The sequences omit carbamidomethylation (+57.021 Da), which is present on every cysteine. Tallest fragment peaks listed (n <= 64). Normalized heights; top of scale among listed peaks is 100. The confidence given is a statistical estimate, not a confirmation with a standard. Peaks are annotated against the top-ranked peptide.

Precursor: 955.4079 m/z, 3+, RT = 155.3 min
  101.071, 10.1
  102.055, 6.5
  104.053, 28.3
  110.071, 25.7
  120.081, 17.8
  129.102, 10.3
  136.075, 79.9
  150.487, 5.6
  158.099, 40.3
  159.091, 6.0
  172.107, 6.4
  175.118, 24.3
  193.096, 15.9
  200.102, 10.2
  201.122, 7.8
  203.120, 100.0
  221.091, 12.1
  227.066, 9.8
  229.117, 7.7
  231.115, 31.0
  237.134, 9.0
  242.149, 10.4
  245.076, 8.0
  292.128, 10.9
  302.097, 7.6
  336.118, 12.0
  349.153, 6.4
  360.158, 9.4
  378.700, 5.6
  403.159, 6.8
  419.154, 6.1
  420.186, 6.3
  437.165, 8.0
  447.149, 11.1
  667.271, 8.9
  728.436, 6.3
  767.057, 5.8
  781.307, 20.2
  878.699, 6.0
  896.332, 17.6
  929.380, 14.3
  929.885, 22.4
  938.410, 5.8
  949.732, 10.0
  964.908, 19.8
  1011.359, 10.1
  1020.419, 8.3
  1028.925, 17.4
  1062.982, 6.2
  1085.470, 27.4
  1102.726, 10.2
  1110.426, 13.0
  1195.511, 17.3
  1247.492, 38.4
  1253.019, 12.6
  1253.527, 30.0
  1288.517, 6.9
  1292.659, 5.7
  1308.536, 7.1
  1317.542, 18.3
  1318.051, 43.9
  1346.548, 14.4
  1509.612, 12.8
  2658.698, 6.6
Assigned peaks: 175.118 -> y1 +R, 781.307 -> y5, 896.332 -> y6 +D, 1011.359 -> y7 +D, 1110.426 -> y8 +V, 1247.492 -> y9 +H, 1346.548 -> y10 +V, 1509.612 -> y11 +Y, 929.380 -> y14(2+) +GYQ, 964.908 -> y15(2+) +A, 1028.925 -> y16(2+) +Q, 1085.470 -> y17(2+) +L, 1195.511 -> y19(2+) +GY, 1253.019 -> y20(2+) +D, 1317.542 -> y21(2+) +E, 878.699 -> y21(3+), 231.115 -> b2 +MV, 360.158 -> b3 +E, 1020.419 -> y16-NH3(2+), 1308.536 -> y21-H2O(2+), 203.120 -> a2, 949.732 -> parent-NH3(3+), 172.107 -> int. QA-CO, 193.096 -> int. GY-CO, 200.102 -> int. QA, 201.122 -> int. VE-CO, 221.091 -> int. GY, 227.066 -> int. ED-H2O, 229.117 -> int. VE, 237.134 -> int. VH, 242.149 -> int. LQ, 245.076 -> int. ED, 292.128 -> int. YQ, 302.097 -> int. EDG, 336.118 -> int. DGY, 420.186 -> int. QAGY, 101.071 -> imm. Q, 102.055 -> imm. E, 104.053 -> imm. M, 110.071 -> imm. H, 136.075 -> imm. Y, 159.091 -> imm. W, 929.885 -> y14(2+) iso1, 1253.527 -> y20(2+) iso1, 1318.051 -> y21(2+) iso1
Peptide call: MVEDGYLQAGYQYVHVDDCWMER
Confidence in the match: 99%
Not ruled out: n/a
Modifications: only the fixed ones
Chemical formula: C125H178N32O40S3
Monoisotopic mass: 2863.2040 Da
Precursor mass error: -0.8 ppm
Bond coverage: 15 of 22
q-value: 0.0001
Neutral mass: 2863.202 Da

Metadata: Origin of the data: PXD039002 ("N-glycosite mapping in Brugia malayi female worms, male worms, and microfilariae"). The sample comes from Brugia malayi. The proteins underwent trypsin digestion. The instrument used was Q Exactive.